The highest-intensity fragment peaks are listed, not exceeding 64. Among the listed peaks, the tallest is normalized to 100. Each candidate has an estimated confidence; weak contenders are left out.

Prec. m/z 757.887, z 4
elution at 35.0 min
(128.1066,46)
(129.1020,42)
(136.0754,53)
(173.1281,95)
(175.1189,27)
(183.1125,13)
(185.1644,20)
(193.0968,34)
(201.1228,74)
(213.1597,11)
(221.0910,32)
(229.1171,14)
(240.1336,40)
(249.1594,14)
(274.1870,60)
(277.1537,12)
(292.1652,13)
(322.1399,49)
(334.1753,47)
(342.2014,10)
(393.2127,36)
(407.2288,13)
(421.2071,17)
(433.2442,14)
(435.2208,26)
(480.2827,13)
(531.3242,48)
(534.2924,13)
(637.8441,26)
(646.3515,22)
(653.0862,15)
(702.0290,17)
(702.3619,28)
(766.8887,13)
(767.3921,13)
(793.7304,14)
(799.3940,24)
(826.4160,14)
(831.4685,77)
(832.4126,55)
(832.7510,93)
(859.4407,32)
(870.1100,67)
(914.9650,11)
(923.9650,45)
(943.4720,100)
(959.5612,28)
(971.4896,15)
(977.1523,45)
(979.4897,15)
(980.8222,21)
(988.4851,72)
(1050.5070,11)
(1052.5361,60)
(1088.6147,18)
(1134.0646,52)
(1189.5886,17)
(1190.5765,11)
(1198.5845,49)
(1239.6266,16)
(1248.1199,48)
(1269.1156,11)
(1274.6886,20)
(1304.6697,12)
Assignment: VTGYIVEYKEEGKEEWEKGKDKEVR (prob. 99%)
Modifications: none; Elemental formula: C135H210N34O45; Monoisotopic mass: 3027.5189 Da; Explained intensity: 90%; Source protein: Titin (TTN, Q8WZ42); Measured neutral mass: 3027.519 Da
Fragment assignments: 136.0754 -> imm Y, 173.1281 -> a2, 175.1189 -> y1, 183.1125 -> b2-H2O, 185.1644 -> int. IV-CO, 193.0968 -> int. GY-CO, 201.1228 -> b2, 213.1597 -> int. IV, 221.0910 -> int. GY, 229.1171 -> int. VE, 240.1336 -> b3-H2O, 249.1594 -> int. YI-CO, 274.1870 -> y2, 277.1537 -> int. YI, 292.1652 -> int. YK, 322.1399 -> int. TGY, 334.1753 -> int. GYI, 342.2014 -> int. IVE, 393.2127 -> a4, 407.2288 -> y7-H2O(2+), 421.2071 -> b4, 433.2442 -> int. GYIV, 435.2208 -> int. TGYI, 480.2827 -> y8(2+), 531.3242 -> y4, 534.2924 -> b5, 637.8441 -> y10(2+), 646.3515 -> y5, 702.0290 -> y17(3+), 702.3619 -> y11(2+), 766.8887 -> y12(2+), 767.3921 -> y12(2+) 13C, 799.3940 -> y19(3+), 831.4685 -> y7, 832.4126 -> y20(3+), 832.7510 -> y20(3+) 13C, 859.4407 -> y14(2+), 870.1100 -> y21(3+), 914.9650 -> y15-H2O(2+), 923.9650 -> y15(2+), 943.4720 -> y23(3+), 959.5612 -> y8, 977.1523 -> y24(3+), 979.4897 -> y16-H2O(2+), 988.4851 -> y16(2+), 1052.5361 -> y17(2+), 1088.6147 -> y9, 1134.0646 -> y18(2+), 1189.5886 -> y19-H2O(2+), 1198.5845 -> y19(2+), 1248.1199 -> y20(2+), 1274.6886 -> y10, 1304.6697 -> y21(2+)

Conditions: Sample source (organism): Homo sapiens. Sample conditions: clinical group: histologically normal; time: fetal; material: heart; extract: basic reversed-phase peptide fractionation; method: basic reversed-phase fractionation, LTQ Orbitrap Elite; fraction: 25. The protease here was trypsin. Fragmentation technique: HCD.